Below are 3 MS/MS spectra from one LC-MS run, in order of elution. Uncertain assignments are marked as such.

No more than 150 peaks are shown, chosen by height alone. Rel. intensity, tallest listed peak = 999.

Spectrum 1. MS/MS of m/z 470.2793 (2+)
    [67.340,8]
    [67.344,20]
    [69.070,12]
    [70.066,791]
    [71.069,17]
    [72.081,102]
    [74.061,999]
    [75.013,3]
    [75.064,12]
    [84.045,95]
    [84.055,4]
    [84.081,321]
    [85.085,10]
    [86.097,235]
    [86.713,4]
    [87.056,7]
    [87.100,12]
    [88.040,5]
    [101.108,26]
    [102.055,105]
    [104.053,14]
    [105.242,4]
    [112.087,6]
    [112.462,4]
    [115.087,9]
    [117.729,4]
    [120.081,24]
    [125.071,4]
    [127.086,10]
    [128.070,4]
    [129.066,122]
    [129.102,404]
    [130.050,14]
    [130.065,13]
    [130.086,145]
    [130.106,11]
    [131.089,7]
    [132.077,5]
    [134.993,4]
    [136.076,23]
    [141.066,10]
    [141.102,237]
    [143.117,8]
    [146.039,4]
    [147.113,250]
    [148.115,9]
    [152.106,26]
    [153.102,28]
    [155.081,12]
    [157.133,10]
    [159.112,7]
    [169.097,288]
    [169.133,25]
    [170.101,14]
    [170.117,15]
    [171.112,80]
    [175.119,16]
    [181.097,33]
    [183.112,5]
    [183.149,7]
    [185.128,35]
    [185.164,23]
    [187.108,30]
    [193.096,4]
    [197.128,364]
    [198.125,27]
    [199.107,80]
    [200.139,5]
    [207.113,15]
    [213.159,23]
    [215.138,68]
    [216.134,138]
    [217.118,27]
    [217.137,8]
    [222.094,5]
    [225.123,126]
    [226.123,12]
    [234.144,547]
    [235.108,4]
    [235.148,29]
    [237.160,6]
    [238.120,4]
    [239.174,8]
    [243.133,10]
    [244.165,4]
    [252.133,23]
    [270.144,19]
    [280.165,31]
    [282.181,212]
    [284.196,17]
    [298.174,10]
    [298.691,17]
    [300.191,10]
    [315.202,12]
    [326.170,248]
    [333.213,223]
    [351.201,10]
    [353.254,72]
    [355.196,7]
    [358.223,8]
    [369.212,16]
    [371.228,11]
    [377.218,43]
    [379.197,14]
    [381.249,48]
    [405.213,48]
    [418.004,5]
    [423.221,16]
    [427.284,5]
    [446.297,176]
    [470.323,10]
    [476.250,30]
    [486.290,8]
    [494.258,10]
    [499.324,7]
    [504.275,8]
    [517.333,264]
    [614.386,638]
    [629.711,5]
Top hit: unknown

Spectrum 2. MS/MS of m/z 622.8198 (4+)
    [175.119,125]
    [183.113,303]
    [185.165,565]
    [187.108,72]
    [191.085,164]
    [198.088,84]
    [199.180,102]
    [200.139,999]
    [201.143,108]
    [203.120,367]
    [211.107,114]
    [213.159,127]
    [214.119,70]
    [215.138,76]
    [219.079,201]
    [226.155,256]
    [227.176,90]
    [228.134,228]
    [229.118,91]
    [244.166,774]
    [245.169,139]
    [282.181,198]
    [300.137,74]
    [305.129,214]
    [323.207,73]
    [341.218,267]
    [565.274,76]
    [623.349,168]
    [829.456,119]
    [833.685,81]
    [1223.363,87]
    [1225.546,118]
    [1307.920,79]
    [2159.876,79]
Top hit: NLLVSMMVEGVEDKGGSHYVVPK (confidence 0.60)
Annotation:
a2	200.139
y2	244.166
internal-LV-28	185.165
b3	341.218
y2-18	226.155
b2	228.134
internal-SM	219.079
internal-SM-28	191.085
y2 iso1	245.169
internal-LV	213.159
y7	829.456
b2-17	211.107
a2 iso1	201.143
internal-LL-28	199.180
internal-VE	229.118
internal-LL	227.176
b3-18	323.207
internal-VS	187.108

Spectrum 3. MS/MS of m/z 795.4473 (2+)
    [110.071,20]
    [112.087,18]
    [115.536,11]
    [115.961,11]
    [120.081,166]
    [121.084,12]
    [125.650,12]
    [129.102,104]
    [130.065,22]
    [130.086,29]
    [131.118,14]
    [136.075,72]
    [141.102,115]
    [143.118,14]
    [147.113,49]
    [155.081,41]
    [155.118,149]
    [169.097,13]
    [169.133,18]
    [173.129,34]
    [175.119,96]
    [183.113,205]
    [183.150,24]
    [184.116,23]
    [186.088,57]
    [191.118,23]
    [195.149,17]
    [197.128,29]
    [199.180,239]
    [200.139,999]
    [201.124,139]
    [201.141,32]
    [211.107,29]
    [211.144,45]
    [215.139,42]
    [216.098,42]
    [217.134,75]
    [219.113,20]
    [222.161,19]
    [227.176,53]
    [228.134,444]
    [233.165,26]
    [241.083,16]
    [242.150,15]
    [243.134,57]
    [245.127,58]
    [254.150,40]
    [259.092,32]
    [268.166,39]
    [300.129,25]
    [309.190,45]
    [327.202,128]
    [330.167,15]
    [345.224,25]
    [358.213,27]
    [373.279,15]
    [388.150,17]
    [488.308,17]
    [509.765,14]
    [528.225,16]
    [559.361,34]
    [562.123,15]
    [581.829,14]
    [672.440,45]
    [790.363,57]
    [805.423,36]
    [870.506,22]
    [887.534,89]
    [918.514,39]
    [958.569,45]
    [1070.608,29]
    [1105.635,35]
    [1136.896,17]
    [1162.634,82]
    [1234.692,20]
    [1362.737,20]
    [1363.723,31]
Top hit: IIEEFANTLTLGLR (confidence 0.95)
Annotation:
a2	199.180
Imm-F	120.081
y1	175.119
y8	887.534
b2	227.176
y9	958.569
y6	672.440
y10	1105.635
y5	559.361
y12	1363.723
y3	345.224
y8-17	870.506
y11	1234.692
Imm-R-17	112.087
Imm-F iso1	121.084

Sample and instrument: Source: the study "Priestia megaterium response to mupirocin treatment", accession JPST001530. The biological source of the sample is Priestia megaterium NBRC 15308 = ATCC 14581. The sample: strain: NBRC 15308 (ATCC 14581). The peptides come from proteins digested with trypsin. Acquisition instrument: Q Exactive.